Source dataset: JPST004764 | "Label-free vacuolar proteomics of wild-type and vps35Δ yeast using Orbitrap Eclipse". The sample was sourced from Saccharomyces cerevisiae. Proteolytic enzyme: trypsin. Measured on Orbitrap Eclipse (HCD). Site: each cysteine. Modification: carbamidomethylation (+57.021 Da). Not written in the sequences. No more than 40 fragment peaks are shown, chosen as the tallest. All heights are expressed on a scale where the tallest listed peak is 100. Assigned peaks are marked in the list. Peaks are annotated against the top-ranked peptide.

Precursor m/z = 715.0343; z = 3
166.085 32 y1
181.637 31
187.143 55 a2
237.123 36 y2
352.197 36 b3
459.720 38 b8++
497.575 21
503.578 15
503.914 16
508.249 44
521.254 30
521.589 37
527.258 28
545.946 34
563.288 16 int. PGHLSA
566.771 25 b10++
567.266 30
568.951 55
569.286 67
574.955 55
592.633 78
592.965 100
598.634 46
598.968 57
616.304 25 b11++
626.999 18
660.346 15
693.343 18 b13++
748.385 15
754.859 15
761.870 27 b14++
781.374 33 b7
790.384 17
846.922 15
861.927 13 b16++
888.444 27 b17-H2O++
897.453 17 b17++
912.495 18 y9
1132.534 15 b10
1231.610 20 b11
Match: TLHSVNEHVDVPGHLSAIAF
Confidence: 99%
PTMs: none
Monoisotopic mass: 2142.0858 Da
Mass error: -2.2 ppm
Backbone bonds with an ion: 11 of 19
Protein match: Carboxypeptidase S (CPS1, P27614)
Residues: 545-564
Organism: Saccharomyces cerevisiae
Observed mass: 2142.081 Da
Peptide ends: one end was not made by the enzyme
Order not fixed by the main ion series: T1-H3, S4-E7, V9-D10, P12-G13, L15-S16